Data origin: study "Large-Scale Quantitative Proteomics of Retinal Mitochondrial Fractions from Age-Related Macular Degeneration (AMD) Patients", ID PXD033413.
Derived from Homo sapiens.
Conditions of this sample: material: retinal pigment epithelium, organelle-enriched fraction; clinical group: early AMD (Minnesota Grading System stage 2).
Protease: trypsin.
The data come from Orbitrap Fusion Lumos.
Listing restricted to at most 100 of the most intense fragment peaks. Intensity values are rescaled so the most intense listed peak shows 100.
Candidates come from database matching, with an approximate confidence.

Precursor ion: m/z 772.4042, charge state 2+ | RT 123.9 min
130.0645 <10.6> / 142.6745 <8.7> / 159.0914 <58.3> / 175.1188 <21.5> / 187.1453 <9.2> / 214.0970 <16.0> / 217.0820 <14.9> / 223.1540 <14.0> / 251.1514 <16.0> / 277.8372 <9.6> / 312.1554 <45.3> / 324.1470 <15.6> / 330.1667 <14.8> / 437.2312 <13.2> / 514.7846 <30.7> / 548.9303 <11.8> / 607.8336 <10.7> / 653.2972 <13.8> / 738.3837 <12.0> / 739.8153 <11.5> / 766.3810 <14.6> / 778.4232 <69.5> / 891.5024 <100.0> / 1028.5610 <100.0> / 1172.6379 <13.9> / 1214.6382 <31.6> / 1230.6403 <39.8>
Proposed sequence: DTLWHLFNTLQR
Posterior probability: 99%
Molecular formula: C71H106N20O19
Precursor error: -0.3 ppm
Share of listed intensity explained: 80%
Protein match: Mitochondrial antiviral-signaling protein (MAVS, Q7Z434)
Position in protein: 53-64
Species: Homo sapiens
Observed mass: 1542.794 Da
Order not fixed by the main ion series: D1-T2, F7-Q11
Assigned peaks: W immonium 159.09 | y1 175.12 | b2 217.08 | internal HL-CO 223.15 | internal HL 251.15 | b3-H2O 312.16 | internal WH 324.15 | b3 330.17 | internal LWH 437.23 | y8 2+ 514.78 | y9 2+ 607.83 | b5 653.30 | b6 766.38 | y6 778.42 | y7 891.50 | y8 1028.56 | y9 1214.64